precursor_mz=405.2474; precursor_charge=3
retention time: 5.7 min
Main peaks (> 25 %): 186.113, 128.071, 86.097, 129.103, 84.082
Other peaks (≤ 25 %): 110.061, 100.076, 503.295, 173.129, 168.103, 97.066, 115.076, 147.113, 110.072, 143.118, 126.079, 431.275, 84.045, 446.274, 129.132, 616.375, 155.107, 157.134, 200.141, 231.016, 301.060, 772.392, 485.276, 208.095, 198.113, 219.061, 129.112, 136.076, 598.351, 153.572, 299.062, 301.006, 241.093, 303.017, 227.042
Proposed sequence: VAKDAILGNK(+57.02)K
Reliability: likely
Measured neutral mass: 1212.720 Da
Assignments: 84.082 Imm-K-17, 86.097 Imm-L/I, 129.103 y1-18, 143.118 a2, 147.113 y1, 446.274 y3, 485.276 b5, 503.295 y4, 598.351 b6, 616.375 y5

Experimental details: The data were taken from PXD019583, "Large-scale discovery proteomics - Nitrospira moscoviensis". The biological source of the sample is Nitrospira moscoviensis. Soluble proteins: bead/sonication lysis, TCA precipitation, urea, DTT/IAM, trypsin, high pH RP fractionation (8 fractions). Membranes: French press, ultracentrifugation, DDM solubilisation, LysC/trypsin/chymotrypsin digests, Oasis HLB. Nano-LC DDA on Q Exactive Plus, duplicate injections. Experimental condition: strain: M-1; genome: NZ_CP011801.1; material: cells; medium: NOB mineral salts medium with nitrite; setting: membrane bioreactor, steady state; extract: membrane protein fraction (DDM solubilised). Protease for the digest: trypsin.